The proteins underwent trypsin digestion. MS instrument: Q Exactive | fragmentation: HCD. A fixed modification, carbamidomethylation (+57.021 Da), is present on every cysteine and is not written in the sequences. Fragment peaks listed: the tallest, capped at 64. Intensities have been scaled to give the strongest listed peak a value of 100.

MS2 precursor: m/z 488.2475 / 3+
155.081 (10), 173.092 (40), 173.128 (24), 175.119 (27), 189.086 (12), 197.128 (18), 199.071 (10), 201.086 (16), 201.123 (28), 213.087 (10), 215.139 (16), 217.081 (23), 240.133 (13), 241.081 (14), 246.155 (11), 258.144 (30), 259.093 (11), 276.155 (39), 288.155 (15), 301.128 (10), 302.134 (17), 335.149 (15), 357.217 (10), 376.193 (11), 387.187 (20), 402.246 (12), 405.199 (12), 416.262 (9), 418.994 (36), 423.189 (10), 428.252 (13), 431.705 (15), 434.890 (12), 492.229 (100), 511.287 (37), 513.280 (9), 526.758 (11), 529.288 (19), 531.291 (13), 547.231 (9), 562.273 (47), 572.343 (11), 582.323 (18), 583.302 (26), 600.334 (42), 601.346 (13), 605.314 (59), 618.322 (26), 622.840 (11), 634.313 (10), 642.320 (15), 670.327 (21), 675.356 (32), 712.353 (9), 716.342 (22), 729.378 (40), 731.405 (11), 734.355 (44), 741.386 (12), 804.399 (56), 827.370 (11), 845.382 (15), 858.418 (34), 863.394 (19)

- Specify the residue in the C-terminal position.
  Lysine, K.

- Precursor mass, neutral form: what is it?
  1461.721 Da, from (m/z − 1.00728) × 3.

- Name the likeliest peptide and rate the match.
  KLDATAEELSEEK (very strong, 99%)

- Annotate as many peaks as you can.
  int AT-H2O (155.08), int AT (173.09), int LS-CO (173.13), int SE-CO (189.09), int SE-H2O (199.07), int AE (201.09), int LS (201.12), int SE (217.08), int EE-H2O (241.08), y2-H2O (258.14), int EE (259.09), y2 (276.16), int TAE (302.13), b3 (357.22), y3-H2O (387.19), y3 (405.20), b4 (428.25), y4 (492.23), b5-H2O (511.29), a6 (572.34), b6-H2O (582.32), b6-NH3 (583.30), b6 (600.33), y5 (605.31), b7-NH3 (712.35), y6-H2O (716.34), b7 (729.38), y6 (734.36), y7-H2O (845.38), b8 (858.42), y7 (863.39)